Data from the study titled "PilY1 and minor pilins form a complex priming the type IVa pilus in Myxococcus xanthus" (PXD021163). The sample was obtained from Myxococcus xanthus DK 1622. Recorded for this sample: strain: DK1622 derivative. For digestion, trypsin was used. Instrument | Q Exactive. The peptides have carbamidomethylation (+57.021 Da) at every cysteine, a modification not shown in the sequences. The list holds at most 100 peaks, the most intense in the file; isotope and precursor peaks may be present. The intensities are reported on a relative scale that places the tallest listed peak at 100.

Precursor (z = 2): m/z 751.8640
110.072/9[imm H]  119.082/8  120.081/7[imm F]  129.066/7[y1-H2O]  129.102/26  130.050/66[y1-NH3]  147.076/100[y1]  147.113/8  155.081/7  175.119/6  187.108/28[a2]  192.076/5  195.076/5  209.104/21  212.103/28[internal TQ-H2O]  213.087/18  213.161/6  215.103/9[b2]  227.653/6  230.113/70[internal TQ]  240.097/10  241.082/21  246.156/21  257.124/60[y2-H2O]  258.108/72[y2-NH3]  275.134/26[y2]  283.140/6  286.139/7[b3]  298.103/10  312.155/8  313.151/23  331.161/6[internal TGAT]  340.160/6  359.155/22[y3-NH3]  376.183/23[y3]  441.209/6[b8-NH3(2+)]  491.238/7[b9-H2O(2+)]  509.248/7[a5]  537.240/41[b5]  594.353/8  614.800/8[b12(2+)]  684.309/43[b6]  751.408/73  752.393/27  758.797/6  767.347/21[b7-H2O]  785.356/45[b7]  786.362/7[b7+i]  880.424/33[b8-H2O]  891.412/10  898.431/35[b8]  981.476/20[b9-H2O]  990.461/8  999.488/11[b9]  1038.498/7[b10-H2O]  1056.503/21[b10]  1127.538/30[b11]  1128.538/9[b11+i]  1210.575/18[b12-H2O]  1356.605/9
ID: DVANHFTITGATQQ, 99%
Monoisotopic mass: 1501.7161 Da; Mass error: -1.8 ppm; Explained intensity: 71%; Cleavages seen: 11 of 13; Protein match: DUF4382 domain-containing protein (MXAN_3691, Q1D645); Species: Myxococcus xanthus; Neutral mass: 1501.713 Da; Stretches of unproven order: D1-V2, N4-H5